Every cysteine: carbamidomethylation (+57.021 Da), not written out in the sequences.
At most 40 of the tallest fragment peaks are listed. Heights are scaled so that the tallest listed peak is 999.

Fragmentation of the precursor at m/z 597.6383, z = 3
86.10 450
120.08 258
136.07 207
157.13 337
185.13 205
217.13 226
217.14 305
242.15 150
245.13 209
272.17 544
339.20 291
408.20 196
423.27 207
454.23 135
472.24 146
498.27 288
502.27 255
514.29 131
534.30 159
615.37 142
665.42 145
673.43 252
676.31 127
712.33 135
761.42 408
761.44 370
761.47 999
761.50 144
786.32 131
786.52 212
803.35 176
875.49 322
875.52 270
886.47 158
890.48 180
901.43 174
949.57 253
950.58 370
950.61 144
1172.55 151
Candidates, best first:
  ALTDAGCNLNPLQYIK - 90%
Formula: C78H127N21O25S | Calculated mass: 1789.9033 Da | Precursor mass error: -5.7 ppm | Explained intensity: 36% | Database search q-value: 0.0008 | From protein: Sec1 family domain-containing protein 1 (SCFD1, Q8WVM8) | Protein positions: 479-494 | Taxon: Homo sapiens | Neutral mass: 1789.893 Da | Stretches of unproven order: A1-L2, T3-A5, G6-N8, P11-K16
Fragment assignments:
86.10 450 imm L/I
120.08 258 none
136.07 207 imm Y
157.13 337 a2
185.13 205 b2
217.13 226 none
217.14 305 none
242.15 150 none
245.13 209 none
272.17 544 none
339.20 291 PLQ internal
408.20 196 none
423.27 207 none
454.23 135 b5-H2O
472.24 146 b5
498.27 288 none
502.27 255 none
514.29 131 none
534.30 159 y4-NH3
615.37 142 none
665.42 145 none
673.43 252 none
676.31 127 none
712.33 135 none
761.42 408 none
761.44 370 none
761.47 999 y6
761.50 144 none
786.32 131 b8-NH3
786.52 212 none
803.35 176 b8
875.49 322 y7
875.52 270 none
886.47 158 none
890.48 180 none
901.43 174 none
949.57 253 none
950.58 370 none
950.61 144 none
1172.55 151 none

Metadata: Organism: Homo sapiens. Digested with trypsin. Instrument for these spectra: TripleTOF 5600.